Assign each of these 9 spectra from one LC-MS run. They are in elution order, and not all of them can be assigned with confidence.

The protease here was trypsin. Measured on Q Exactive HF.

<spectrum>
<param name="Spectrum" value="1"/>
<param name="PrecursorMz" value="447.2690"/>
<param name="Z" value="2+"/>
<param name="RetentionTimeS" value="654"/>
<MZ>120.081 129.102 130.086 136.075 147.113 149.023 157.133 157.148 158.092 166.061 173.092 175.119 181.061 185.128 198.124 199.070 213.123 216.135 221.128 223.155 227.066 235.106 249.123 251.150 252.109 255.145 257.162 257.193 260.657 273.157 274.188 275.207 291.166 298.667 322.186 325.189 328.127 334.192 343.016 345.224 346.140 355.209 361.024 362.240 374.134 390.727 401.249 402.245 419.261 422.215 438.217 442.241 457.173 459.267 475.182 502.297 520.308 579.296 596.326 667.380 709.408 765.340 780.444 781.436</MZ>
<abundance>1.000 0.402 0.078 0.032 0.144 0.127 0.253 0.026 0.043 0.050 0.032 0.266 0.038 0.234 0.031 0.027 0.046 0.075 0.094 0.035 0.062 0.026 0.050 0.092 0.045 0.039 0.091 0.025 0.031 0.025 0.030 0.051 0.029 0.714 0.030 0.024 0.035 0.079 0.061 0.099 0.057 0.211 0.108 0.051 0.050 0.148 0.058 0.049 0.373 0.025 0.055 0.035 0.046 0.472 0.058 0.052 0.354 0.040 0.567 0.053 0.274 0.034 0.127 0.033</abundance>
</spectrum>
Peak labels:
- y1+, 175.119
- y2+, 274.188
- y3+, 345.224
- y4+, 459.267
- y5+, 596.326
- y5++, 298.667
- y6+, 709.408
- y6++, 355.209
- y7+, 780.444
- y7++, 390.727
- b2+, 185.128
- y1-NH3+, 158.092
- y2-NH3+, 257.162
- y4-NH3+, 442.241
- y5-NH3+, 579.296
- a2+, 157.133
- internal IH-CO, 223.155
- internal IH, 251.150
- internal HN, 252.109
- internal AIH, 322.186
- internal HNAV, 422.215
Candidate: LAIHNAVR
Conf.: confident, 99%
Calculated monoisotopic mass: 892.5243 Da
Bond coverage: 7 of 7

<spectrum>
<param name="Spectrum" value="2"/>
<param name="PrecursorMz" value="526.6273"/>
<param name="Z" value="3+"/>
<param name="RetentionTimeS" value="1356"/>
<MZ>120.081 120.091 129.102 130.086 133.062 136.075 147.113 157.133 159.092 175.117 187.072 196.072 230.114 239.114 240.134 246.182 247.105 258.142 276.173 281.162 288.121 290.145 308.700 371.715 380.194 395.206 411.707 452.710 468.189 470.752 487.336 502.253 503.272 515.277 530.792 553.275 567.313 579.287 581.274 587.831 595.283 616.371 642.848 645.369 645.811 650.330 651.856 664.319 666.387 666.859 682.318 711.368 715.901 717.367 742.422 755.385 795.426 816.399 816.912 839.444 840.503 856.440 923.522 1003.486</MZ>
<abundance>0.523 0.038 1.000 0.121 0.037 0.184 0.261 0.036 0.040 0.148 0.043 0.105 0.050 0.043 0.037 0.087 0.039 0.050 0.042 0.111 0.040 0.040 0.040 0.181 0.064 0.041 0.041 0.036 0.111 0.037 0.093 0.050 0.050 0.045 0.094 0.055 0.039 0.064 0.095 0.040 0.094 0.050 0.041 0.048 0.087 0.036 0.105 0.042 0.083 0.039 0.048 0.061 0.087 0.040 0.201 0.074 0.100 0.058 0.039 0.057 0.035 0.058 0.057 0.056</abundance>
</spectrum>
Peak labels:
- y1+, 147.113
- y2+, 246.182
- y5+, 567.313
- y6+, 666.387
- y7+, 795.426
- y8+, 923.522
- y9++, 530.792
- y11++, 651.856
- y12++, 715.901
- b2+, 276.173
- b11++, 666.859
- y1-H2O+, 129.102
- y1-NH3+, 130.086
- y11-H2O++, 642.848
- internal EIH, 380.194
- internal HKE, 395.206
- immonium F, 120.081
- immonium Y, 136.075
Candidate: FKEIHKEVSAYVK
Conf.: confident, 99%
Calculated monoisotopic mass: 1576.8613 Da
Bond coverage: 9 of 12

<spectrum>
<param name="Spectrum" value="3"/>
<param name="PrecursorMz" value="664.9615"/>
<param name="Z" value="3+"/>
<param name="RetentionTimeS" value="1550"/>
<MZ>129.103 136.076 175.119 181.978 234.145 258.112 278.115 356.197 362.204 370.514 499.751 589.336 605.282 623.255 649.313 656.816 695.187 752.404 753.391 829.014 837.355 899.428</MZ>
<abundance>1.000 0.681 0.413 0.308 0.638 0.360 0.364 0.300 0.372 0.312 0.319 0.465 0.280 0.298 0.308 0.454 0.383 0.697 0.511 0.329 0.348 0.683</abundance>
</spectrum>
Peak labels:
- y2+, 234.145
- y3+, 362.204
- y5+, 589.336
- y6+, 752.404
- y7+, 899.428
- b5+, 623.255
- b7+, 837.355
- y1-H2O+, 129.103
- internal EQ, 258.112
- internal YN, 278.115
- internal NIQ, 356.197
- immonium Y, 136.076
Candidate: MSM[Oxidation]KEVDEQM[Oxidation]YNIQSK
Conf.: possible, 45%
Runners-up: M[Oxidation]SMKEVDEQM[Oxidation]YNIQSK (possible, 45%)
The peaks do not settle the modification site.

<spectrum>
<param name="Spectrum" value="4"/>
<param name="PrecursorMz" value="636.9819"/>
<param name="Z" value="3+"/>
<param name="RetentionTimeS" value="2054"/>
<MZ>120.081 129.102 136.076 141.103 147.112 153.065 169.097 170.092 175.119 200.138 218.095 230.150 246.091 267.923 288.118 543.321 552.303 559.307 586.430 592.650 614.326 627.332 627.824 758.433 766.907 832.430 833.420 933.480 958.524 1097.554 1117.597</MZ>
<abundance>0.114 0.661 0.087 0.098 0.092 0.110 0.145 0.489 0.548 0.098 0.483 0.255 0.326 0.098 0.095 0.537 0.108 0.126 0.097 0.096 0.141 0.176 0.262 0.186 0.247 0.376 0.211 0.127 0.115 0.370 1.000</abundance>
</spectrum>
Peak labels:
- y1+, 175.119
- y5+, 543.321
- y10+, 1117.597
- y10++, 559.307
- y14++, 766.907
- y15++, 832.430
- b2+, 246.091
- a2+, 218.095
- internal TK, 230.150
- internal GET, 288.118
- immonium F, 120.081
Candidate: NMMGETKPFDSKPGTIR
Conf.: probable, 90%
Calculated monoisotopic mass: 1907.9234 Da
Bond coverage: 5 of 16

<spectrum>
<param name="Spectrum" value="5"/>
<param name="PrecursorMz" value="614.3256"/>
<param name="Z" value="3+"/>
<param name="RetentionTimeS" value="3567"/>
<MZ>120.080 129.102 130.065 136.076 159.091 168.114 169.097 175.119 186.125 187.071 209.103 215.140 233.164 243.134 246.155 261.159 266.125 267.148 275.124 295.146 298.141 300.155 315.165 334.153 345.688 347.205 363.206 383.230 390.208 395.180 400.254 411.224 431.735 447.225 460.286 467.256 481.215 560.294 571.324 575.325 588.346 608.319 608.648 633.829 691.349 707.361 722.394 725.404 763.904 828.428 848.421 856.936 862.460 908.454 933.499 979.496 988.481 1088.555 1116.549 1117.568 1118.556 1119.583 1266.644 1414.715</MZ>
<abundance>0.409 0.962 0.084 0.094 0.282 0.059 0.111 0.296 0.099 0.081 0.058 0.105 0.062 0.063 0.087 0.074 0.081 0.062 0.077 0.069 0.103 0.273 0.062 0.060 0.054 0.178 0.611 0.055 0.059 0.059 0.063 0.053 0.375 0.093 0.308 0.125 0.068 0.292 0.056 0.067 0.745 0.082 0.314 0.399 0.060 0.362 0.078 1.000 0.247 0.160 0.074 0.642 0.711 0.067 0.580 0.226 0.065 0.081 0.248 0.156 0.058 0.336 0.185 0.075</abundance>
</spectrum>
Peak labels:
- y1+, 175.119
- y2+, 246.155
- y3+, 347.205
- y4+, 460.286
- y5+, 588.346
- y6+, 725.404
- y6++, 363.206
- y7+, 862.460
- y7++, 431.735
- y8+, 933.499
- y8++, 467.256
- y9+, 1119.583
- y9++, 560.294
- y10+, 1266.644
- y10++, 633.829
- y11++, 707.361
- y12++, 763.904
- y13++, 828.428
- y14++, 856.936
- b2+, 186.125
- b3+, 315.165
- b5+, 575.325
- b6+, 722.394
- b7+, 908.454
- b8+, 979.496
- b9+, 1116.549
- b11++, 691.349
- y5-NH3+, 571.324
- y14-NH3++, 848.421
- b2-H2O+, 168.114
- b2-NH3+, 169.097
- b3-NH3+, 298.141
- b4-NH3+, 411.224
- p-H2O+++, 608.319
- p-NH3+++, 608.648
- internal GE, 187.071
- internal AH, 209.103
- internal LT, 215.140
- internal LF-CO, 233.164
- internal EL, 243.134
- internal LF, 261.159
- internal HQ, 266.125
- internal FF-CO, 267.148
- internal HH, 275.124
- internal FF, 295.146
- internal GEL, 300.155
- internal FW, 334.153
- internal WAH, 395.180
- internal GELF, 447.225
- immonium F, 120.080
- immonium W, 159.091
Candidate: KGELFFWAHHQLTAR
Conf.: confident, 99%
Calculated monoisotopic mass: 1839.9533 Da
Bond coverage: 14 of 14

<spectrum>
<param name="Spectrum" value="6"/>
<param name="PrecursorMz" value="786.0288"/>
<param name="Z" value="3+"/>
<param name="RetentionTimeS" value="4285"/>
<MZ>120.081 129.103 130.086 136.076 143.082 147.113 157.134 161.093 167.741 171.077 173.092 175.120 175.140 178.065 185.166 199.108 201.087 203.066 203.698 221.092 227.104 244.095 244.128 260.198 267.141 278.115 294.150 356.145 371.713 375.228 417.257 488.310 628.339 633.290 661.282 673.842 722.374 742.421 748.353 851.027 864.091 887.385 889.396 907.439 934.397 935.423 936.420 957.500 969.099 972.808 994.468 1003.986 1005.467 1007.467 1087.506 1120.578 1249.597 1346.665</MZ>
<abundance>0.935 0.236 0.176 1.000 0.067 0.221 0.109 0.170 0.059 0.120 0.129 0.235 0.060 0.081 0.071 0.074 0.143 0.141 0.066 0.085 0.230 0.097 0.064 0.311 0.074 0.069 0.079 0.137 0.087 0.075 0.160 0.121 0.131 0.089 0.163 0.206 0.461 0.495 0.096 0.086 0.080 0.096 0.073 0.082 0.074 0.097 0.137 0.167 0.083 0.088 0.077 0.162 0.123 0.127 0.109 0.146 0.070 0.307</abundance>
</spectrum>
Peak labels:
- y1+, 175.120
- y4+, 417.257
- y7+, 742.421
- y7++, 371.713
- y9+, 957.500
- y10+, 1120.578
- y11+, 1249.597
- y12+, 1346.665
- y12++, 673.842
- y18++, 1003.986
- b2+, 203.066
- y6-NH3+, 628.339
- internal PE-CO, 199.108
- internal PE, 227.104
- internal PEE, 356.145
- internal PEETGF, 661.282
- immonium F, 120.081
- immonium Y, 136.076
Candidate: SDFPEETGFPEYSQPLDGGKR
Conf.: probable, 90%
Calculated monoisotopic mass: 2355.0655 Da
Bond coverage: 9 of 20

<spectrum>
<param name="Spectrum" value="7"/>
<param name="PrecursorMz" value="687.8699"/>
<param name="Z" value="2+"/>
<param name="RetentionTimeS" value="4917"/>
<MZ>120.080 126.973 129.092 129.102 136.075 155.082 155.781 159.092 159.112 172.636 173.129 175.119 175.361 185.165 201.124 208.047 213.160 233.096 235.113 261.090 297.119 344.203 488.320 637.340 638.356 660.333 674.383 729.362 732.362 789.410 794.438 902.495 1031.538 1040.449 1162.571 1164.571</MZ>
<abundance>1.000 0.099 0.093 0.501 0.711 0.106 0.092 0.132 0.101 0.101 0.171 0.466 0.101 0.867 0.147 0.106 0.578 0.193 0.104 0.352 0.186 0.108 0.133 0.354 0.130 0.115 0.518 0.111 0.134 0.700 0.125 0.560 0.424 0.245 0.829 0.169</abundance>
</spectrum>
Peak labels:
- y1+, 175.119
- y4+, 488.320
- y6+, 674.383
- y7+, 789.410
- y8+, 902.495
- y9+, 1031.538
- y10+, 1162.571
- b2+, 213.160
- b3+, 344.203
- a2+, 185.165
- internal TV-CO, 173.129
- internal TV, 201.124
- internal ME-CO, 233.096
- internal ME, 261.090
Candidate: LVMELDGETVLR
Conf.: confident, 99%
Calculated monoisotopic mass: 1373.7225 Da
Bond coverage: 7 of 11

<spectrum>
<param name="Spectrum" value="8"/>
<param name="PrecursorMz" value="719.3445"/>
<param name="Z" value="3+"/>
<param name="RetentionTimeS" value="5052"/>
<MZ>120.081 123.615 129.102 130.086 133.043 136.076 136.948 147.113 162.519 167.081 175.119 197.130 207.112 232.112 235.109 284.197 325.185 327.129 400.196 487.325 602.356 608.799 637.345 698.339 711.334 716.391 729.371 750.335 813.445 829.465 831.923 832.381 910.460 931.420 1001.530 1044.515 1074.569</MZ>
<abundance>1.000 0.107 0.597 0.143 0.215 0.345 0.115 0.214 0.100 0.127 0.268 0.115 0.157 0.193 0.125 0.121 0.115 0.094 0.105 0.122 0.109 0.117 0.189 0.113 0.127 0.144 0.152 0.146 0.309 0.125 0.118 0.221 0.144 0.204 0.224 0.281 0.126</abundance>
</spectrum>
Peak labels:
- y1+, 147.113
- y4+, 487.325
- y5+, 602.356
- y6+, 716.391
- y7+, 813.445
- y9+, 1074.569
- y14++, 831.923
- b2+, 235.109
- y1-H2O+, 129.102
- y1-NH3+, 130.086
- y8-NH3+, 910.460
- a2+, 207.112
- internal PND, 327.129
- immonium F, 120.081
- immonium C(cam), 133.043
Candidate: FSC[Carbamidomethyl]VMDVKDFNPNDLQVK
Conf.: probable, 90%
Calculated monoisotopic mass: 2155.0078 Da
Bond coverage: 8 of 17

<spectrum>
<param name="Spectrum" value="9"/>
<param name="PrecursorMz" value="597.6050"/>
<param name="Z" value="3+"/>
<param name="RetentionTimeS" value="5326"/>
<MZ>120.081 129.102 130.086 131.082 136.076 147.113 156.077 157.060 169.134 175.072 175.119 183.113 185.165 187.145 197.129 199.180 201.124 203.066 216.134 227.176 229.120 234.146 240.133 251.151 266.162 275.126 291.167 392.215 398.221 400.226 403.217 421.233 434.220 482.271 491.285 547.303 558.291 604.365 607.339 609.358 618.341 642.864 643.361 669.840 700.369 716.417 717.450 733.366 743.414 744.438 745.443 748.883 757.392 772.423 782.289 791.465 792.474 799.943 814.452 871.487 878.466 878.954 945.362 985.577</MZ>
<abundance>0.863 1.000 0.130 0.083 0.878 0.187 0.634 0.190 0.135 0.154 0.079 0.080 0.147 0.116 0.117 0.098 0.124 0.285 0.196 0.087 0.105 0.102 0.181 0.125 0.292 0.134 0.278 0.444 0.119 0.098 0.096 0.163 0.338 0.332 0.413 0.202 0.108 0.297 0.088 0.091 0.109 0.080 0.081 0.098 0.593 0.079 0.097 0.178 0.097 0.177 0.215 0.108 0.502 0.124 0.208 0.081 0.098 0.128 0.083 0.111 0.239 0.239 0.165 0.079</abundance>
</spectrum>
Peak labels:
- y1+, 175.119
- y4+, 434.220
- y5+, 547.303
- y6+, 618.341
- y7+, 733.366
- b2+, 229.120
- b7+, 782.289
- b8+, 945.362
- a2+, 201.124
- immonium Y, 136.076
Candidate: DIHDDEGYLDALGMAR
Conf.: confident, 99%
Calculated monoisotopic mass: 1789.7941 Da
Bond coverage: 8 of 15